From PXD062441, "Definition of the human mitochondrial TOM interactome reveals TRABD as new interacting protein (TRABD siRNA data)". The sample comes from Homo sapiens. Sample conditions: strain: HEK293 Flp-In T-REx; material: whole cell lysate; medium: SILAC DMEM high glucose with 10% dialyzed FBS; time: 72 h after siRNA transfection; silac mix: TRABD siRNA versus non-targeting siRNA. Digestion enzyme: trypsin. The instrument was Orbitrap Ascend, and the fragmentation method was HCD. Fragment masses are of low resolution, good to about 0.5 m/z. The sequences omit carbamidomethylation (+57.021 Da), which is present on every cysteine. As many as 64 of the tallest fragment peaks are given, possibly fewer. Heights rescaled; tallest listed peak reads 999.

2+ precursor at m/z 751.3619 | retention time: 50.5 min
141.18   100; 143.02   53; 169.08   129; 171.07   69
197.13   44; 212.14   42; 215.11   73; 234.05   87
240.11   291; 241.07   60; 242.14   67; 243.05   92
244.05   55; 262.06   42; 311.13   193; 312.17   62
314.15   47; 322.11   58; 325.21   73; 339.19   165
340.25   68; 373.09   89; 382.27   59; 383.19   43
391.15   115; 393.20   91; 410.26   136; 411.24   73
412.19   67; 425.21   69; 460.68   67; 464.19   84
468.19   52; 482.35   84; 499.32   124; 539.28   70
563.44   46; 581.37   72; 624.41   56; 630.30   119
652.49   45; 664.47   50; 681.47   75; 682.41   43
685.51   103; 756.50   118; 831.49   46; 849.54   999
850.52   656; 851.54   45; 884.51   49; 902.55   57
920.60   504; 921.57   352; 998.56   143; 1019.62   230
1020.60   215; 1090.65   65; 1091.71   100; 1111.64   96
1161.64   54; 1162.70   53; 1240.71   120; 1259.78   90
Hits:
* CTELNQAWSSLGK(+8) | fairly high, 90%
Modified residues: a heavy SILAC label on K13
Precursor mass error: -2.0 ppm
Bond coverage: 10 of 12
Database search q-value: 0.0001
Protein: Spectrin alpha chain, non-erythrocytic 1 (SPTAN1, Q13813)
Position in protein: 1314-1326
Measured neutral mass: 1500.709 Da
Stretches of unproven order: C1-T2, G12-K13
Interpreted peaks: y2 212.14 | a2 234.05 | b2 262.06 | y3 325.21 | b3-H2O 373.09 | b3 391.15 | y5-NH3 482.35 | y5 499.32 | y6 685.51 | y7 756.50 | y8 884.51 | y9 998.56 | b9 1090.65 | y10 1111.64 | y11 1240.71